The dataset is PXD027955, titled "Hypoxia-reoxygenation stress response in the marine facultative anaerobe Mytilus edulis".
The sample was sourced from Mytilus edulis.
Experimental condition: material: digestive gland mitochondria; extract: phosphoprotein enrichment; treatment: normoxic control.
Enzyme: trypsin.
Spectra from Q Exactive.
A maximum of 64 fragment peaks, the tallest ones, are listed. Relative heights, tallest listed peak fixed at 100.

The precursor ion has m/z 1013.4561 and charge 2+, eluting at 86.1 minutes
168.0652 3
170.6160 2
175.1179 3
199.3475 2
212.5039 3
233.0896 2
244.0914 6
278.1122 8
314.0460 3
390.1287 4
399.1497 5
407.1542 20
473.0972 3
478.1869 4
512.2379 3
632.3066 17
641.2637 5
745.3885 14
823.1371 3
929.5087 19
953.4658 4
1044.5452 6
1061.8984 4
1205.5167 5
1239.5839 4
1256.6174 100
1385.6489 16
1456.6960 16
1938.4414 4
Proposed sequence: YNEYAEPDDAILGGAGSQR - 0.99
Modified residues: none
Error: -4.9 ppm
Explained intensity: 84%
Protein match: Uncharacterized protein (MEDL_62037, A0A8S3UXP8)
Protein positions: 441-459
Taxon: Mytilus edulis
Residues the ladder does not order: Y1-N2, P7-D8, A10-I11, G13-Q18
Annotation:
m/z 175.1179: y1
m/z 244.0914: int NE
m/z 278.1122: b2
m/z 390.1287: b3-NH3
m/z 399.1497: int PDDA
m/z 407.1542: b3
m/z 632.3066: y7
m/z 641.2637: b5
m/z 745.3885: y8
m/z 929.5087: y10
m/z 1044.5452: y11
m/z 1239.5839: y13-NH3
m/z 1256.6174: y13
m/z 1385.6489: y14
m/z 1456.6960: y15